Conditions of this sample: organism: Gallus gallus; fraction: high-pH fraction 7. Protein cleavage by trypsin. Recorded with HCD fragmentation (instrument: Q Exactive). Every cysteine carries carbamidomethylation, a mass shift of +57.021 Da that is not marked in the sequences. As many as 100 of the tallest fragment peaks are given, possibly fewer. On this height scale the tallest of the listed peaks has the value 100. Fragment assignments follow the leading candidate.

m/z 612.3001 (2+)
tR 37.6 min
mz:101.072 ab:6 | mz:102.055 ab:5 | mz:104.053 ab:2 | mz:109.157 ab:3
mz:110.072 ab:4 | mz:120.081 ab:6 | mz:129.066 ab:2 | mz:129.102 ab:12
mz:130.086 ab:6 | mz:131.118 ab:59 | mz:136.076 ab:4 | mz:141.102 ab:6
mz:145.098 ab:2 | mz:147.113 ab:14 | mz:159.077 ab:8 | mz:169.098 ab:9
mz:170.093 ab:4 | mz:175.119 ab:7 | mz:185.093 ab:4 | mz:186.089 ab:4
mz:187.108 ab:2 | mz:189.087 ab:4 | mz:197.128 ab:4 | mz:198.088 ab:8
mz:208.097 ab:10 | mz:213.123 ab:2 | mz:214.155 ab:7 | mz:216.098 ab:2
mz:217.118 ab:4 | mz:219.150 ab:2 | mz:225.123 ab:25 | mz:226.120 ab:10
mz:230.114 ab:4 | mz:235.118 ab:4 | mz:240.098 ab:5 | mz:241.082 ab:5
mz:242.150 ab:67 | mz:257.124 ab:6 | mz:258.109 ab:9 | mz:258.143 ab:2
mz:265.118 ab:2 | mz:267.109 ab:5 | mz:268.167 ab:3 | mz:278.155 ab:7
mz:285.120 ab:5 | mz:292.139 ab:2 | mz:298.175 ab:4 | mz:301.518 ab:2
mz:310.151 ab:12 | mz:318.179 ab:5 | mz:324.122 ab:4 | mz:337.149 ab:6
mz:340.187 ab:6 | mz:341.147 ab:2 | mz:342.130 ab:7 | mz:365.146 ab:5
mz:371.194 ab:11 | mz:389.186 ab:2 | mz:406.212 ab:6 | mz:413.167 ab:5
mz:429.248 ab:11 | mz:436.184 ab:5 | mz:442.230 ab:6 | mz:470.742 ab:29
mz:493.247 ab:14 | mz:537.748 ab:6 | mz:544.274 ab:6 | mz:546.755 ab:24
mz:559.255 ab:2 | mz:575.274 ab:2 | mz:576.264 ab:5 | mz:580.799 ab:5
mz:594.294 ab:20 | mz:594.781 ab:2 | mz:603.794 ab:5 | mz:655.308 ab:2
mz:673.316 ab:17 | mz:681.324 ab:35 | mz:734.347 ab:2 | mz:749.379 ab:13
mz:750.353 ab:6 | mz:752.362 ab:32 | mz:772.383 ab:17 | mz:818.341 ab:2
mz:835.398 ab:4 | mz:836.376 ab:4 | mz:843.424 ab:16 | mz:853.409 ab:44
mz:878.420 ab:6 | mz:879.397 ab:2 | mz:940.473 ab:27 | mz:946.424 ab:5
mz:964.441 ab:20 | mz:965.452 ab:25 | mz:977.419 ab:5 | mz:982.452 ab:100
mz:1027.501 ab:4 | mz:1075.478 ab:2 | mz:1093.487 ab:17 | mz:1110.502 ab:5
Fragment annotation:
  147.113 y1
  278.155 y2
  406.212 y3
  493.247 y4
  594.294 y5
  681.324 y6
  752.362 y7
  853.409 y8
  982.452 y9
  1110.502 y10
  242.150 b2
  371.194 b3
  129.102 y1-H2O
  130.086 y1-NH3
  389.186 y3-NH3
  734.347 y7-H2O
  835.398 y8-H2O
  836.376 y8-NH3
  964.441 y9-H2O
  1093.487 y10-NH3
  546.755 y10-H2O++
  225.123 b2-NH3
  214.155 a2
  603.794 precursor-NH3++
  159.077 int AS
  189.087 int ST
  198.088 int SQ-H2O
  216.098 int SQ
  230.114 int QE-CO
  240.098 int QE-H2O
  258.109 int QE
  101.072 Q immonium
  102.055 E immonium
  104.053 M immonium
First choice: LQETASTSQMK
Chance of being right: 0.99
Runners-up: nothing close
Formula: C49H86N14O20S
Monoisotopic mass: 1222.5864 Da
Share of listed intensity explained: 53%
Bonds covered: 10 of 10
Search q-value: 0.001
Protein: Proline rich coiled-coil 2B (PRRC2B, A0A8V1AFE0)
Precursor neutral mass: 1222.586 Da
Stretches of unproven order: none